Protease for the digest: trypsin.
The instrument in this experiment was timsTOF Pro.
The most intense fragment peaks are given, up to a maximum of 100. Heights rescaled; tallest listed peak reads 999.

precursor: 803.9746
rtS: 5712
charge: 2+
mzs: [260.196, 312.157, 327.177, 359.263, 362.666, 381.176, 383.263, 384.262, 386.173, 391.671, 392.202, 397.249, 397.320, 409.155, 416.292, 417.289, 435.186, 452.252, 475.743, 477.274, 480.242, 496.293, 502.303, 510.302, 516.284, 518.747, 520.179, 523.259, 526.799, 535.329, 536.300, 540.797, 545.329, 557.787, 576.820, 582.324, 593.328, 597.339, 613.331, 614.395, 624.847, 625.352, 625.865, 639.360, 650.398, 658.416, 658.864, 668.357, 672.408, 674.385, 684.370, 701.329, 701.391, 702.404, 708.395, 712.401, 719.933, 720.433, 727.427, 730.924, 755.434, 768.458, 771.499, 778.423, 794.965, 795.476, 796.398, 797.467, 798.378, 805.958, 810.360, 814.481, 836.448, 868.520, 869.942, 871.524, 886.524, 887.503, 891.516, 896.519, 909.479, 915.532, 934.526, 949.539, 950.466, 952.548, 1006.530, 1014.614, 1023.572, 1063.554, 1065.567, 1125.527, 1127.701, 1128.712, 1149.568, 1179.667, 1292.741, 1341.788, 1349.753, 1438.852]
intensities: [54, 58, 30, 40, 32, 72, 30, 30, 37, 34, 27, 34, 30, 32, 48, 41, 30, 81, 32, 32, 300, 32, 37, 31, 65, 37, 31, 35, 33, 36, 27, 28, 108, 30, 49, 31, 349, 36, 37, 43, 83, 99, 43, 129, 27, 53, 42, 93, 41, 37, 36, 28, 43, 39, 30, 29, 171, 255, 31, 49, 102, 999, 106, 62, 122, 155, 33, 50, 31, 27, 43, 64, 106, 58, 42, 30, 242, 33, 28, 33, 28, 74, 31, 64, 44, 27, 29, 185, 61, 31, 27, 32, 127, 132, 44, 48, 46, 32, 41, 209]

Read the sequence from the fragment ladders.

The precursor's neutral mass is 1605.935 Da, given m/z 803.9746 and charge 2+.

The y ladder begins at 19.018 (water plus a proton) and is read from the C-terminus:
y2 260.196: +241.178 = a mass that would fit K + L/I
y3 359.263: +99.067 = V
y4 416.292: +57.029 = G
y5 545.329: +129.037 = E
y6 658.416: +113.087 = L/I
y7 771.499: +113.083 = L/I
y8 886.524: +115.025 = D
y9 1014.614: +128.090 = K
y10 1127.701: +113.087 = L/I
y12 1341.788: +214.087 = a mass that would fit D + V
y13 1438.852: +97.064 = P
What remains between the final y ion and the whole peptide (MH+)? 168.09 = a mass that would fit A + P

The b series is read from the N-terminus and starts from a proton (1.007):
b? 381.176: +380.169 = a gap, left open
b? 480.242: +99.066 = V
b? 593.328: +113.086 = L/I
b? 836.448: +243.120 = a mass that would fit D + K, or G + W, or R + S
b? 949.539: +113.091 = L/I

Given the precursor mass, the b ion at 381.176 and the y ion at 1341.788 break bonds that are 115.01 apart: D

So far the sequence reads [gap 168.09]PDVLKDLLEGV[gap 241.178], with masses in place of the unread parts. Any L could be I.

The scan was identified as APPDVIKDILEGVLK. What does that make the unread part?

168.09 Da is AP, whose residues add up to 168.090.
241.178 Da is LK, whose residues add up to 241.179.
Total: 1605.934 Da calculated, 1605.935 Da from the precursor.

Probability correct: 0.99
Assigned peaks: 768.458 = y14++; 593.328 = b6; 480.242 = b5; 720.433 = y13++ isotope; 886.524 = y8; 1438.852 = y13; 1014.614 = y9; 719.933 = y13++; 795.476 = parent-NH3++; 1128.712 = y10 isotope; 1127.701 = y10; 794.965 = parent-H2O++; 545.329 = y5; 771.499 = y7; 836.448 = b8; 625.352 = b12++ isotope; 668.357 = int. PDVIKD; 624.847 = b12++; 452.252 = a5; 381.176 = b4; 949.539 = b9; 312.157 = int. PDV; 868.520 = y8-H2O; 260.196 = y2; 658.416 = y6; 730.924 = b14++; 416.292 = y4; 359.263 = y3; 674.385 = b13++; 1341.788 = y12